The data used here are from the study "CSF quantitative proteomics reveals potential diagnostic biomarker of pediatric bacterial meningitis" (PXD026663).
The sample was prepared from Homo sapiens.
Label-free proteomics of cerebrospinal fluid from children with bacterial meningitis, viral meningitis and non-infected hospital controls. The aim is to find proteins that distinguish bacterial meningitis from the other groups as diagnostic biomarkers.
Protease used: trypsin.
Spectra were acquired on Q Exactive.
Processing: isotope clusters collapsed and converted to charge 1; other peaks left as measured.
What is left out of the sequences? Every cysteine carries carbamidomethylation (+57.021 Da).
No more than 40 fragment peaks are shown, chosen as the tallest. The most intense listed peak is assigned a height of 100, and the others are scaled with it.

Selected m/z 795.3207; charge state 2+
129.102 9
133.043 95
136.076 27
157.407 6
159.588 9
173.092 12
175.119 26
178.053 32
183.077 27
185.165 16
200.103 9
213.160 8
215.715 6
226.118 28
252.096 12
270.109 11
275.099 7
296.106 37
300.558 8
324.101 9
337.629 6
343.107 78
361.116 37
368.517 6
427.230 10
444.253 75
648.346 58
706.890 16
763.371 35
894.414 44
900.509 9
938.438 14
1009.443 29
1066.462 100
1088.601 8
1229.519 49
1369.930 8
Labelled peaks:
mz,ion
133.043,C(cam) immonium
136.076,Y immonium
173.092,a2
175.119,y1
183.077,b2-H2O
296.106,internal CY-CO
324.101,internal CY
343.107,b3-H2O
361.116,b3
427.230,y4-NH3
444.253,y4
648.346,y6
763.371,y7
894.414,y8
1009.443,y9
1066.462,y10
1229.519,y11
Peptide: EACYGDMDGFP(ox)GVR
P(correct): 0.99
Other contenders: none
Formula: C66H96N18O24S2
Precursor error: -1.1 ppm
Protein: Brevican core protein (BCAN, Q96GW7)
Residues: 222-235
Species: Homo sapiens
Neutral mass: 1588.627 Da